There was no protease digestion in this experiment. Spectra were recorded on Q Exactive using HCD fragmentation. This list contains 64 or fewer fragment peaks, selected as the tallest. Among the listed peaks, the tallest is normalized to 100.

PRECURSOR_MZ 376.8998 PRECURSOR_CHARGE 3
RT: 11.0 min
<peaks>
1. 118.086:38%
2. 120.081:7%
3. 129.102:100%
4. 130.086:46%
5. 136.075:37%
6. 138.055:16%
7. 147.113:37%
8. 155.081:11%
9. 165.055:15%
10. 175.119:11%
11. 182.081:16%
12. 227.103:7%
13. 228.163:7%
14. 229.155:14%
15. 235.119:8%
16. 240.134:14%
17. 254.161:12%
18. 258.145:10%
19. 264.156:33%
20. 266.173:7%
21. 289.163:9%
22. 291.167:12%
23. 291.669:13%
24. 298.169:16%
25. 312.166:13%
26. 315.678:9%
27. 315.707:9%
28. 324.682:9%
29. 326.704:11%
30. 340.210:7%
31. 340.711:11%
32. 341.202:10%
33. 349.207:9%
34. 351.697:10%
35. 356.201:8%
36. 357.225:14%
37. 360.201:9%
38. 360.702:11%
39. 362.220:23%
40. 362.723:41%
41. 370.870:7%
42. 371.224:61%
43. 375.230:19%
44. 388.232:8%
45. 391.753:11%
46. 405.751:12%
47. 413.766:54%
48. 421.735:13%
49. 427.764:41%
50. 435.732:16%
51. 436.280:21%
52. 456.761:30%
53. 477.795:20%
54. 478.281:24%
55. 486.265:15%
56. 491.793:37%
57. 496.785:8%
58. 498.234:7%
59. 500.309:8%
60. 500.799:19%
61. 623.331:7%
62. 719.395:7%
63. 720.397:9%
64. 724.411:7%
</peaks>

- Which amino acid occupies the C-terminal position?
  Lysine, symbol K.

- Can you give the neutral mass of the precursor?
  Computed: 1127.678 Da. Method: (m/z − 1.00728) × 3.

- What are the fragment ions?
  y(1) +K = 147.113; b(4)^2 = 264.156; b(6)^2 +LT = 371.224; b(7)^2 +I = 427.764; b(8)^2 +Q = 491.793; y(1)-H2O = 129.102; y(1)-NH3 = 130.086; y(2)-NH3 = 258.145; y(8)-NH3^2 = 478.281; b(2)-NH3^2 = 120.081; b(6)-NH3 = 724.411; b(6)-H2O^2 = 362.220; int. RDLT = 486.265

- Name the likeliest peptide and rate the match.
  RVRDLTIQK
ID confidence: 0.98